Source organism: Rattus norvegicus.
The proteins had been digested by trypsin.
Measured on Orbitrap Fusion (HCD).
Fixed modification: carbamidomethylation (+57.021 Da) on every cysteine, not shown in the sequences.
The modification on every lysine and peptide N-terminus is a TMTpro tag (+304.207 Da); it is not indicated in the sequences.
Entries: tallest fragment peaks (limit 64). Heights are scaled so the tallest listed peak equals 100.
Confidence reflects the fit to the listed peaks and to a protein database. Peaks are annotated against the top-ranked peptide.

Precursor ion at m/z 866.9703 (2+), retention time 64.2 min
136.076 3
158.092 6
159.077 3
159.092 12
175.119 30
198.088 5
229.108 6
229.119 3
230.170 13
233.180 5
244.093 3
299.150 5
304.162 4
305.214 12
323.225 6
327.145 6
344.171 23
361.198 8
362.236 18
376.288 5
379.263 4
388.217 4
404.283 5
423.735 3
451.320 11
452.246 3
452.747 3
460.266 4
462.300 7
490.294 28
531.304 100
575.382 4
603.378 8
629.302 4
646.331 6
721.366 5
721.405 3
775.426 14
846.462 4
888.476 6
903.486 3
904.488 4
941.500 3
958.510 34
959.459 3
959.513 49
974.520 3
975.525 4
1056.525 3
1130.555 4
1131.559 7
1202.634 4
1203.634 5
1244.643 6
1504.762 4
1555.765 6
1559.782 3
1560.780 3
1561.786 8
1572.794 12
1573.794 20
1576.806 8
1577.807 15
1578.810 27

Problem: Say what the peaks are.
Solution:
175.119	y1
361.198	y2
460.266	y3
531.304	y4
646.331	y5
958.510	y9
1130.555	y11
362.236	b1
490.294	b2
603.378	b3
775.426	b5
846.462	b6
903.486	b7
974.520	b8
1202.634	b10
158.092	y1-NH3
344.171	y2-NH3
629.302	y5-NH3
462.300	a2
575.382	a3
229.119	internal-LD
244.093	internal-GDA
159.092	immonium W
305.214	tag ion
1203.634	b10 M+1

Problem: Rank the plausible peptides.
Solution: GQLGDAGALDAVWR (99%)

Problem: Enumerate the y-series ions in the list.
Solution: y1, y2, y3, y4, y5, y9 and y11.

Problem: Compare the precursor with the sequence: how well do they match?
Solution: m/z (calc) = 866.9687; error = +1.8 ppm.

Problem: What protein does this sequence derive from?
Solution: Tyrosine-protein phosphatase non-receptor type 23 (Ptpn23, O88902), residues 1046 to 1059.

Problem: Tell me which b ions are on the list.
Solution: b1, b2, b3, b5, b6, b7, b8 and b10.